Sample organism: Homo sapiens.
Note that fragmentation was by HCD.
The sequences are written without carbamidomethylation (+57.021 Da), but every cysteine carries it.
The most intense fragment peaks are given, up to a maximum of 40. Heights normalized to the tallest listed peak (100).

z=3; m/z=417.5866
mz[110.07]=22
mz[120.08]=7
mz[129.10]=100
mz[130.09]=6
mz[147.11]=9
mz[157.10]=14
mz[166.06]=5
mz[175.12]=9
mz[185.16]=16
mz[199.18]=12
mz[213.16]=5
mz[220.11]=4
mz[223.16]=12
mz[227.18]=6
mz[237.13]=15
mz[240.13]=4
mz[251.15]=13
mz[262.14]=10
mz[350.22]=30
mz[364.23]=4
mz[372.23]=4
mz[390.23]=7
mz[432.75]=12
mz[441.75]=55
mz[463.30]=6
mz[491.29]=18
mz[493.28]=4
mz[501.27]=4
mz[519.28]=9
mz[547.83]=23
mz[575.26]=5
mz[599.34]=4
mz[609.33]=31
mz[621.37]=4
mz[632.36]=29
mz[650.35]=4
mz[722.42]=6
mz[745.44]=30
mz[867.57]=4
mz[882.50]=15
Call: GVIVHIIEKDK - 99%
Precursor error: -1.2 ppm
Protein: Proteasome subunit beta type-3 (PSMB3, P49720)
Taxon: Homo sapiens
Neutral mass: 1249.738 Da
Order not shown by the fragments: G1-V2
Peaks accounted for: 129.10 [a2], 441.75 [y7++], 745.44 [y6], 350.22 [int(IVH)], 632.36 [y5], 547.83 [y9++], 110.07 [H immonium], 491.29 [y8++], 185.16 [int(VI-CO)], 882.50 [y7], 237.13 [int(VH)], 157.10 [b2], 251.15 [int(HI)], 432.75 [y7-H2O++], 223.16 [int(HI-CO)], 199.18 [int(II-CO)], 262.14 [y2], 147.11 [y1], 519.28 [y4], 390.23 [y3], 130.09 [y1-NH3], 463.30 [int(IVHI)], 227.18 [int(II)], 213.16 [int(VI)], 493.28 [int(HIIE)], 501.27 [y4-H2O], 372.23 [y3-H2O], 364.23 [int(HII)]